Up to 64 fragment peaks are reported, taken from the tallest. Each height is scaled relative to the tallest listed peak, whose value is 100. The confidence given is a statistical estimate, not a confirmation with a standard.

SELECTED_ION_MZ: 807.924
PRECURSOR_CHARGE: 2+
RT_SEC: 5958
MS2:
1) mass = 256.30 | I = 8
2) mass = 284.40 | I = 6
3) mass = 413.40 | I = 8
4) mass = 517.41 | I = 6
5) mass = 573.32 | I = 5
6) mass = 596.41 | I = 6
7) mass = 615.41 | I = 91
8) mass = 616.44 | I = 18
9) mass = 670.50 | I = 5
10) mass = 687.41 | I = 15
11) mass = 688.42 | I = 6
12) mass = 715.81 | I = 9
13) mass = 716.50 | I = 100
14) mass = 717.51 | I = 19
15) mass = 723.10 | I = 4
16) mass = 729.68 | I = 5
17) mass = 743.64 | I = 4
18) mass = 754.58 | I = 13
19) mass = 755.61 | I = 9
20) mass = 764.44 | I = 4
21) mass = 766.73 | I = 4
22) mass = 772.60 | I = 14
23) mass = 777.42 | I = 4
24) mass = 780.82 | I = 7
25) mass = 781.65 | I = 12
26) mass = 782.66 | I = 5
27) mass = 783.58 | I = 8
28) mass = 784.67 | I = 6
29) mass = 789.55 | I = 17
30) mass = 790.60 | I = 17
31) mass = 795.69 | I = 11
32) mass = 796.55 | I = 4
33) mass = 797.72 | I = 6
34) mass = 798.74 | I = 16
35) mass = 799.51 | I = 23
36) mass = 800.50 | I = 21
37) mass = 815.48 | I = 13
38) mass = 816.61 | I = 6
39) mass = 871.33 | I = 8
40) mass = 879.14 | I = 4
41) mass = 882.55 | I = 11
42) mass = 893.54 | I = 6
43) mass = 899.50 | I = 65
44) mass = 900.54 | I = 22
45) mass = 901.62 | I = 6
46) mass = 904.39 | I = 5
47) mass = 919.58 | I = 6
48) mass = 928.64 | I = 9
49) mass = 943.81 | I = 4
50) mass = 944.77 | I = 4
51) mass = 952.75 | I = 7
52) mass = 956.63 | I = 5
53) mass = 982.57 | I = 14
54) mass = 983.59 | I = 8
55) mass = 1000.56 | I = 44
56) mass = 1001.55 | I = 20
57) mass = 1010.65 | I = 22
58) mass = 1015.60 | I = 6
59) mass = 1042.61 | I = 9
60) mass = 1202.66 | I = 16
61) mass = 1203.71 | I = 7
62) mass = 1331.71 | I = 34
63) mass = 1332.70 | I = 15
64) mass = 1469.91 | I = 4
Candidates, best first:
1) [Carbamidomethyl]-ILEC[Carbamidomethyl]NLVTPEELK: fairly confident, 85%
Elemental formula: C70H119N17O24S
Backbone bonds with an ion: 8 of 12
Neutral mass: 1613.833 Da
Fragment annotation: 256.30 is a2+, 284.40 is b2+, 413.40 is b3+, 573.32 is b4+, 615.41 is y5+, 616.44 is y5+ isotope, 687.41 is b5+, 688.42 is b5+ isotope, 716.50 is y6+, 717.51 is y6+ isotope, 723.10 is y12++, 798.74 is precursor-H2O++, 800.50 is b6+, 815.48 is y7+, 816.61 is y7+ isotope, 882.55 is b7-NH3+, 899.50 is b7+, 900.54 is b7+ isotope, 928.64 is y8+, 982.57 is b8-H2O+, 1000.56 is b8+, 1001.55 is b8+ isotope, 1042.61 is y9+, 1202.66 is y10+, 1203.71 is y10+ isotope, 1331.71 is y11+, 1332.70 is y11+ isotope

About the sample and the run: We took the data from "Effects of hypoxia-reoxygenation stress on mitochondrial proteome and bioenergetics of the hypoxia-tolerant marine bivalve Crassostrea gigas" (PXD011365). Organism: Magallana gigas. Gill mitochondria isolated; total proteins separated by 1D PAGE and in-gel trypsin digested (LTQ Orbitrap Classic), or phosphoproteins enriched with Pro-Q Diamond, short 1D PAGE cleanup, in-gel digestion, StageTips; C18 nanoLC, data-dependent CID MS/MS on LTQ Orbitrap Velos. Experimental condition: material: gill mitochondria; extract: phosphoprotein-enriched mitochondrial proteins. Peptides were generated by digestion with trypsin. Precursors were fragmented using CID. Expect fragment mass errors of up to 0.5 m/z.